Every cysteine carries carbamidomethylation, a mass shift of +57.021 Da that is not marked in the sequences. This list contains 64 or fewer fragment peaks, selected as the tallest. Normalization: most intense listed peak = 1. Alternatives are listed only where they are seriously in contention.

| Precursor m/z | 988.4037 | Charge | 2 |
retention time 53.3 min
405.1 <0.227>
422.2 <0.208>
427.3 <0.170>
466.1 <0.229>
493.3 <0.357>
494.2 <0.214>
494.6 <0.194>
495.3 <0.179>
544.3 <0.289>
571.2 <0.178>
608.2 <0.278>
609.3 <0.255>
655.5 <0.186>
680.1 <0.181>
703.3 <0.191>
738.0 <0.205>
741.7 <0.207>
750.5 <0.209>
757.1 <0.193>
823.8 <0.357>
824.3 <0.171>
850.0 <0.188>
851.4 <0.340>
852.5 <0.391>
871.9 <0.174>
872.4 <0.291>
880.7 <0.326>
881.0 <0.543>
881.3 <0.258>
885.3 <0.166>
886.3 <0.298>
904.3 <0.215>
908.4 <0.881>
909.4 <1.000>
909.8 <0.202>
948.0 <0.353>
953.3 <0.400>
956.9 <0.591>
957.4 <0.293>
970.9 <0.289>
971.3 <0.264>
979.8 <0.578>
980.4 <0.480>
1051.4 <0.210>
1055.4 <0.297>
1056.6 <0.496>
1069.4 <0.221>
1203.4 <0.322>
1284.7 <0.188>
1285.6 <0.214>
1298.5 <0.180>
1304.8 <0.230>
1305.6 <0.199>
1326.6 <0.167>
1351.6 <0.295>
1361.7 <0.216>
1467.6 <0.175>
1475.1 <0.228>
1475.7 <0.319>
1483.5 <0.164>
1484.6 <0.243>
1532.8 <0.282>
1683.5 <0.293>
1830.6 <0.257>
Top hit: SEGGGGGGGGTFM[Oxidation]GGDADAQFK
Estimated confidence: fairly high
Calculated mass: 1974.8014 Da
Matched intensity: 24%
Cleavages seen: 9 of 21
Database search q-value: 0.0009
From protein: S1 motif domain-containing protein (AB1Y20_008465, A0AB34IUL3)
Measured neutral mass: 1974.793 Da
Peak assignments: y3 = 422.2, y4 = 493.3, y5 = 608.2, y8 = 851.4, y9 = 908.4, y10 = 1055.4, y15++ = 738.0, y18++ = 823.8, y20++ = 880.7, b18 = 1483.5, y12-H2O = 1285.6, b6-H2O = 427.3, precursor-H2O++ = 979.8

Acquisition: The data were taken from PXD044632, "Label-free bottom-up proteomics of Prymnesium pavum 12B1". Material from Prymnesium parvum was analysed. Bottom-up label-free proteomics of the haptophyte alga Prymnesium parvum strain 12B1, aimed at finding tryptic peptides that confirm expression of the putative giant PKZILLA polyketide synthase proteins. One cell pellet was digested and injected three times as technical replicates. Sample conditions: strain: 12B1; material: lyophilized cell pellet; extract: tryptic peptides (urea/SDS lysate). Proteins were subjected to digestion with trypsin. Instrument: Orbitrap Fusion, CID. Fragment m/z values are accurate only to about 0.5.